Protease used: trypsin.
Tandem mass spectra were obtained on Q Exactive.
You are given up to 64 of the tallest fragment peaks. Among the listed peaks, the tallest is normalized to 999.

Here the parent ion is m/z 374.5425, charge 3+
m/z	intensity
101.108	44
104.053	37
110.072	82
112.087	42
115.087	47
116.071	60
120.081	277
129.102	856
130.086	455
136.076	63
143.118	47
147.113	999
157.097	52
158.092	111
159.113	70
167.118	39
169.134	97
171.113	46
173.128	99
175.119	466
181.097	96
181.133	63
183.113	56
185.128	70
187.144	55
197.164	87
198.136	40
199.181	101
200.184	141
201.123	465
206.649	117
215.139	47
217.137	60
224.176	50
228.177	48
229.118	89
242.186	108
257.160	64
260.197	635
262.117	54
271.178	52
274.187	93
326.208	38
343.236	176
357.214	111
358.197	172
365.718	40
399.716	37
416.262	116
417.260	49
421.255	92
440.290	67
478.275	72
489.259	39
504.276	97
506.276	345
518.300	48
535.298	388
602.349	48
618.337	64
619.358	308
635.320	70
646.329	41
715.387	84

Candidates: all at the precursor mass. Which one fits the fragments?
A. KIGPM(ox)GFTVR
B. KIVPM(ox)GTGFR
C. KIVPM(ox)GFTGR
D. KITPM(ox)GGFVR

The answer is D. Number of matched b and y ions: 3 for A, 2 for B, 2 for C and 8 for D.

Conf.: 99%
Annotated peaks:
mz,ion
101.11,a1
104.05,imm M
112.09,imm R-NH3
120.08,imm F
158.09,y1-NH3
175.12,y1
224.18,b2-H2O
242.19,b2
257.16,y2-NH3
262.12,int(GGF)
274.19,y2
326.21,b3-NH3
343.24,b3
421.26,y3
440.29,b4
478.28,y4
535.30,y5
618.34,y6-CH4SO
715.39,y7-CH4SO